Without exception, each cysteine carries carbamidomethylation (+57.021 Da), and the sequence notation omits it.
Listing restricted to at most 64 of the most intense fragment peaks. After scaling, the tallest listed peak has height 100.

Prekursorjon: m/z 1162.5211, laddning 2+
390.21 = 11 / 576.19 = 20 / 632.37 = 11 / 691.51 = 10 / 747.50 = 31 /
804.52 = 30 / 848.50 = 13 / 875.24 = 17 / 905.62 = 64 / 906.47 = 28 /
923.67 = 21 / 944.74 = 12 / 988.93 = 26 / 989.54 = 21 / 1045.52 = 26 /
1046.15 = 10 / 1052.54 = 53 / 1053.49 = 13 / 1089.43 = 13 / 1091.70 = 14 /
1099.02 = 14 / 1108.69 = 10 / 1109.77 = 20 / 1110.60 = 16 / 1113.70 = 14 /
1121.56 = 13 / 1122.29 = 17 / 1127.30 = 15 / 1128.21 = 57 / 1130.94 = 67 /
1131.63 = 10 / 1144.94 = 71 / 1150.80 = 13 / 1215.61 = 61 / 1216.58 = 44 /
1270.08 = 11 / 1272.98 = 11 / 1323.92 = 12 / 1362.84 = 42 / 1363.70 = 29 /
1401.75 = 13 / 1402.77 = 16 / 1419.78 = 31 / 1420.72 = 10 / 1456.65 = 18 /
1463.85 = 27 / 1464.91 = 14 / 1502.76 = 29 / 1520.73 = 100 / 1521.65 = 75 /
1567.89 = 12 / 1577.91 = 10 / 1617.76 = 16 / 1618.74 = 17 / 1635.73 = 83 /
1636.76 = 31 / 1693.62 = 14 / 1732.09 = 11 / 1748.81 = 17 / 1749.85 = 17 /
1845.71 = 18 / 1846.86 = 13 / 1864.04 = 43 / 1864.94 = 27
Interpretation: AYLIDLDGTM(+15.99)YM(+15.99)GTDEIDGAK
Chance of being right: 99%
Calculated mass: 2323.0236 Da; Matched intensity: 67%; Backbone bonds with an ion: 15 of 20; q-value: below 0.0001; Protein match: Acid sugar phosphatase (nagD, Q99VE8); Organism: Staphylococcus aureus; Order taken from the database: E16-I17, D18-K21
Ion assignments: y4+ 390.21; y6+ 632.37; y7+ 747.50; b7+ 804.52; y8+ 848.50; y16++ 875.24; y9+ 905.62; y9+ isotope 906.47; y17-H2O++ 923.67; b9-H2O+ 944.74; y19++ 1045.52; y10+ 1052.54; y10+ isotope 1053.49; b10-H2O+ 1091.70; b10+ 1109.77; b10+ isotope 1110.60; y20++ 1127.30; y11+ 1215.61; y11+ isotope 1216.58; y12+ 1362.84; y12+ isotope 1363.70; b12-H2O+ 1401.75; b12+ 1419.78; b12+ isotope 1420.72; y13+ 1463.85; y13+ isotope 1464.91; y14-H2O+ 1502.76; y14+ 1520.73; y14+ isotope 1521.65; b14+ 1577.91; y15-H2O+ 1617.76; y15+ 1635.73; y15+ isotope 1636.76; y16+ 1748.81; y16+ isotope 1749.85; y17+ 1864.04; y17+ isotope 1864.94

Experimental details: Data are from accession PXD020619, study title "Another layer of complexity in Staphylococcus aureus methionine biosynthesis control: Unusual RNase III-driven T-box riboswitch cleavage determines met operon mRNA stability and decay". The sample was prepared from Staphylococcus aureus subsp. aureus str. Newman. Sample details: strain: Newman; material: cells; medium: chemically defined medium without methionine; treatment: methionine addition after methionine deprivation; dose: 10 mM methionine; time: 60 min after methionine addition; method: Orbitrap Elite, label-free. Peptides were generated by digestion with trypsin. The experiment used CID for fragmentation. MS2 resolution: low (0.5 m/z tolerance).